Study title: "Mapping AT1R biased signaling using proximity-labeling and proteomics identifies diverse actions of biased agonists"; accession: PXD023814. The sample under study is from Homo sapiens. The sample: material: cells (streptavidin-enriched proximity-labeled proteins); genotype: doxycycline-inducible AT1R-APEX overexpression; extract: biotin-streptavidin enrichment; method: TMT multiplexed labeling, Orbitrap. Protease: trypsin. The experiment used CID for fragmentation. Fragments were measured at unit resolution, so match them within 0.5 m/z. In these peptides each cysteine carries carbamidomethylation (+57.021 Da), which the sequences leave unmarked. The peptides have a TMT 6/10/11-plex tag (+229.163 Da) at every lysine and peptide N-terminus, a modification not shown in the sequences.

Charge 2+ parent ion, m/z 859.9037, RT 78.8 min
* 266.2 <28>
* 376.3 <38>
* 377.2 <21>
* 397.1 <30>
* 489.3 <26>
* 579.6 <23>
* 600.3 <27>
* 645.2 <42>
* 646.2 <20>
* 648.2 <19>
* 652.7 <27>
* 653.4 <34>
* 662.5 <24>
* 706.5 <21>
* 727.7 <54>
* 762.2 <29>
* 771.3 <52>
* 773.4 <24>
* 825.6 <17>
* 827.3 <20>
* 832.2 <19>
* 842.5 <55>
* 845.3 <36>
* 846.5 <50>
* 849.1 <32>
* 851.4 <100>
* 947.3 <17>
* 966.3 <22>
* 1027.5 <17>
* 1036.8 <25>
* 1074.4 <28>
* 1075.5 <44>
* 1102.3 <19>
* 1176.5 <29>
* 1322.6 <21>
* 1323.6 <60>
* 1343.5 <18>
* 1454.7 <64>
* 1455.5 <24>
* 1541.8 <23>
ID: FPEELTQTFMSC
Posterior probability: 99%
Chemical formula: C73[13C]4H116N15[15N]O24S2
Calculated mass: 1717.7894 Da
Error: +2.0 ppm
Bond coverage: 5 of 11
Peak annotations: 266.2: y2; 397.1: y3; 645.2: y5; 646.2: y5 iso1; 773.4: y6; 827.3: b5-18; 845.3: b5; 1074.4: b7; 1322.6: b9